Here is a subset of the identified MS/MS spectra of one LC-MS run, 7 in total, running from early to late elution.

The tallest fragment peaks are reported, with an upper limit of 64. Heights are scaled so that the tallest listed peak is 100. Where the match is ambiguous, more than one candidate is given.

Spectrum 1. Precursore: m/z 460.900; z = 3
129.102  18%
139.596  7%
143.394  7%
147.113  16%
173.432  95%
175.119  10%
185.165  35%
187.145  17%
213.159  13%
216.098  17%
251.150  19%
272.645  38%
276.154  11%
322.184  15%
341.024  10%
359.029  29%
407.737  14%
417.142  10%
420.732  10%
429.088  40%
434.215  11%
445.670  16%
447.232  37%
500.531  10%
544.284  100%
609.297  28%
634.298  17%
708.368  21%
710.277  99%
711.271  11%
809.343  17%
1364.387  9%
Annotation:
y1	175.119
y4	447.232
y5	544.284
y5++	272.645
y12++	634.298
b2	251.150
b3	322.184
b6	609.297
b7	708.368
Suggested sequence: LHATEGVEPGSQR [99%]
Modifications: none; Explained intensity: 35%; Bond coverage: 8 of 12; Protein match: Ubiquitin domain-containing protein 2 (Ubtd2, Q6PGH0); Position in protein: 181-193

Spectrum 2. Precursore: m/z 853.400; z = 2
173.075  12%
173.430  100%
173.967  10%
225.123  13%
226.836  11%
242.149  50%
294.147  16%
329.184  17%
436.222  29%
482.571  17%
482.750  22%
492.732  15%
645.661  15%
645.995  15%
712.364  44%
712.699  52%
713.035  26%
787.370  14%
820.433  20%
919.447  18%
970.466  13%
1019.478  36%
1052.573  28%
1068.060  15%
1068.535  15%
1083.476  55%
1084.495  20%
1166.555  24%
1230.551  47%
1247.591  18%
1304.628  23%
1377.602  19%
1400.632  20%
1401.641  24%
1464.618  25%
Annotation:
y2	294.147
y4	436.222
y11	1083.476
y12	1230.551
y13	1377.602
b2	242.149
b3	329.184
b10	1084.495
y11-CH4SO	1019.478
y12-CH4SO	1166.555
b2-NH3	225.123
Suggested sequence: LQSFFGGTVM(+15.99)GEAAM(+15.99)K [90%]
Modifications: oxidation on M10 and oxidation on M15; Explained intensity: 36%; Bond coverage: 7 of 15; Protein match: Integrin alpha-3 (Itga3, Q62470); Position in protein: 773-788

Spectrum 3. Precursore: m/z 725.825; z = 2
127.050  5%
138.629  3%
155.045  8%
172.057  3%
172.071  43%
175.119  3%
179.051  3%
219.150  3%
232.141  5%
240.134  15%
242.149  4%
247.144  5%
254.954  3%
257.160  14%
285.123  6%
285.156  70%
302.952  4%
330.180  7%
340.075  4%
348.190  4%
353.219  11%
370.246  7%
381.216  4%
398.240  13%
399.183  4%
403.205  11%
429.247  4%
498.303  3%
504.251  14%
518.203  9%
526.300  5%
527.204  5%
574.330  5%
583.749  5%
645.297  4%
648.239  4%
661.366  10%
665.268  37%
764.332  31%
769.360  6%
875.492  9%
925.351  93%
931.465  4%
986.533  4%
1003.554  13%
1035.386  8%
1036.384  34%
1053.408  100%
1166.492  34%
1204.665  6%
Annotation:
y1	175.119
y2	232.141
y4	403.205
y5	504.251
y6	665.268
y7	764.332
y8	925.351
y9	1053.408
y9++	527.204
y10	1166.492
y10++	583.749
b2	172.071
b3	285.156
b4	398.240
b5	526.300
y6-NH3	648.239
y9-NH3	1036.384
y9-H2O++	518.203
b2-NH3	155.045
b4-NH3	381.216
b7-NH3	769.360
a3	257.160
a4	370.246
a5	498.303
internal LQ	242.149
Suggested sequence: GNLLQC(+58.01)VC(+58.01)TGNGR [99%]
Modifications: carboxymethylation on C6 and carboxymethylation on C8; Explained intensity: 79%; Bond coverage: 10 of 12; Protein match: Fibronectin (Fn1, P11276); Position in protein: 254-266

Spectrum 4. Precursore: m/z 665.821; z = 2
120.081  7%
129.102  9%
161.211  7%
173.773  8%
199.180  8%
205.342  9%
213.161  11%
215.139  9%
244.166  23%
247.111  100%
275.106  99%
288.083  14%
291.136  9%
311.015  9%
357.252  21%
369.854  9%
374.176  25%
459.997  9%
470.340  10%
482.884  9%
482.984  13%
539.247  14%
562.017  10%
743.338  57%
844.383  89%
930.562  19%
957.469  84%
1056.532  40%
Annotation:
y5	539.247
y7	743.338
y8	844.383
y9	957.469
y10	1056.532
b2	275.106
b3	374.176
y1-H2O	129.102
a2	247.111
internal LV	213.161
internal LT	215.139
imm. F	120.081
Suggested sequence: C(+58.01)LVLTGFGGYDK [90%]
Modifications: carboxymethylation on C1; Explained intensity: 74%; Bond coverage: 5 of 11; Protein match: Synaptic vesicle membrane protein VAT-1 homolog (Vat1, Q62465); Position in protein: 63-74

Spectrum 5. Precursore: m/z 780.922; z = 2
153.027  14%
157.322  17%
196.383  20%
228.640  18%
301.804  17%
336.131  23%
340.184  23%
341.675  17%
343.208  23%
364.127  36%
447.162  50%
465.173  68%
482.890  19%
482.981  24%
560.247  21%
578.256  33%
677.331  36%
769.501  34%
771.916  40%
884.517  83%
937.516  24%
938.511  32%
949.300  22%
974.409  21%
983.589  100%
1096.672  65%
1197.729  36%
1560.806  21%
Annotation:
y3	343.208
y7	769.501
y8	884.517
y9	983.589
y10	1096.672
y11	1197.729
b3	364.127
b4	465.173
b5	578.256
b6	677.331
b4-H2O	447.162
b5-H2O	560.247
a3	336.131
parent-H2O++	771.916
Suggested sequence: (-17.03)-QDHTIVDTVLLAPR [90%]
Modifications: cyclisation to pyroglutamate on the N-terminus; Explained intensity: 69%; Bond coverage: 6 of 13; Protein match: Integrin beta-4 (Itgb4, A2A863); Position in protein: 881-894

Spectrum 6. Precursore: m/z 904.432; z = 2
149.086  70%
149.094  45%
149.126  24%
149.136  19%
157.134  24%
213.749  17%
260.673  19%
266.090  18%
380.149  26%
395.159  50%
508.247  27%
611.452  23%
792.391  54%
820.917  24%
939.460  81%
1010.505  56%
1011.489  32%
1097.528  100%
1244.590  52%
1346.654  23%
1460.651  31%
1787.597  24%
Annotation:
y3	395.159
y4	508.247
y7	792.391
y8	939.460
y9	1010.505
y10	1097.528
y11	1244.590
y13	1460.651
a2	157.134
Suggested sequence: ALYDTFSAFGNILSC(+58.01)K [99%]
Modifications: carboxymethylation on C15; Explained intensity: 57%; Bond coverage: 8 of 15

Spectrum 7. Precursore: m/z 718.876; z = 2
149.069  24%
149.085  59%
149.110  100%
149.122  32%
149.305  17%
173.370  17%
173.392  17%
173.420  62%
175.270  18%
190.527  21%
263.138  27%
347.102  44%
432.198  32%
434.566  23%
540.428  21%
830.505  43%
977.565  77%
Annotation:
y8	830.505
y9	977.565
b3	347.102
Suggested sequence: C(+58.01)ANLFEALVGTLK [90%]
Modifications: carboxymethylation on C1; Explained intensity: 26%; Bond coverage: 3 of 12; Protein match: Costars family protein ABRACL (Abracl, Q4KML4); Position in protein: 39-51

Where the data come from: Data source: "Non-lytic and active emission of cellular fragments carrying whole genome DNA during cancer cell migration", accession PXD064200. The sample material stems from Mus musculus. Cleavage enzyme: trypsin. Recorded on Orbitrap Fusion.